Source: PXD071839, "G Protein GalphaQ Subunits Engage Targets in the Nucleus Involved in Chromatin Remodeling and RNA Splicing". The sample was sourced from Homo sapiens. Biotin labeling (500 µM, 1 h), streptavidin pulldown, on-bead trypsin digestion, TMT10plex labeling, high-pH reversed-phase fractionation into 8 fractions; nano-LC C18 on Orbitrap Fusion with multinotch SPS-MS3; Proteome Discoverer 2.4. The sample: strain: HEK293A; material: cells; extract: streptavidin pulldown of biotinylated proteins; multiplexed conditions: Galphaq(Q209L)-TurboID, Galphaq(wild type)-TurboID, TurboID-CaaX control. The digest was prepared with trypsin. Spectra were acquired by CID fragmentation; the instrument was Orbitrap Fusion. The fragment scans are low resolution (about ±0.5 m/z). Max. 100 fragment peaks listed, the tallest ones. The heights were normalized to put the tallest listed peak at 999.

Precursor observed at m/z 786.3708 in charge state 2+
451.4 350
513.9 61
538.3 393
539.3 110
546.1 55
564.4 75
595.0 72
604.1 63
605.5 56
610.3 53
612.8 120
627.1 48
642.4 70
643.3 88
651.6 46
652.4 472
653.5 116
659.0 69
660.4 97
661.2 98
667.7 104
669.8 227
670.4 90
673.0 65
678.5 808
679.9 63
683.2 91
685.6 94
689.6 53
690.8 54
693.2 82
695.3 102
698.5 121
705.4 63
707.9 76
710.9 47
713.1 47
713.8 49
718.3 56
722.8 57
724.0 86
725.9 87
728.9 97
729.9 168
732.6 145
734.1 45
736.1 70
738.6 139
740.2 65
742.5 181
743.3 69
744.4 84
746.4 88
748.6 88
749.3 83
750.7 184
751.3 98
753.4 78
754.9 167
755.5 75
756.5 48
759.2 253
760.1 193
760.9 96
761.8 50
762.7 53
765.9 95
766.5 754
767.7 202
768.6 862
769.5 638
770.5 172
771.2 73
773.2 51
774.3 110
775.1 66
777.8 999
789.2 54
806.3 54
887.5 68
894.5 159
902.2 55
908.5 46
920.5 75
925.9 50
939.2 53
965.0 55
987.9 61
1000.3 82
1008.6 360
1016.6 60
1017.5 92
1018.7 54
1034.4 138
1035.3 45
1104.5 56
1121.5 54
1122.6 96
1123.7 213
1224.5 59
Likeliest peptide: SEMTDNQNNSK(+304.21)
Estimated confidence: secure, 99%
Mods: a TMTpro tag on K11 | Chemical formula: C55[13C]7H103N17[15N]2O26S | Calculated monoisotopic mass: 1570.7218 Da | Bond coverage: 8 of 10 | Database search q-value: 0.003 | Protein match: Centromere protein F (CENPF, P49454) | Protein's organism: Homo sapiens | Observed mass: 1570.727 Da | Residues whose order the peaks leave open: S1-E2, M3-T4
What each peak is:
777.8 → prec-H2O++
678.5 → y9++
766.5 → y4
652.4 → y3
538.3 → y2
1008.6 → y6
451.4 → y1
1123.7 → y7
767.7 → y4 isotope
894.5 → y5
1034.4 → b9
653.5 → y3 isotope
539.3 → y2 isotope
661.2 → b6-NH3
1017.5 → b9-NH3
564.4 → b5
920.5 → b8
1104.5 → b10-NH3
806.3 → b7
1121.5 → b10
1018.7 → b9-NH3 isotope
1035.3 → b9 isotope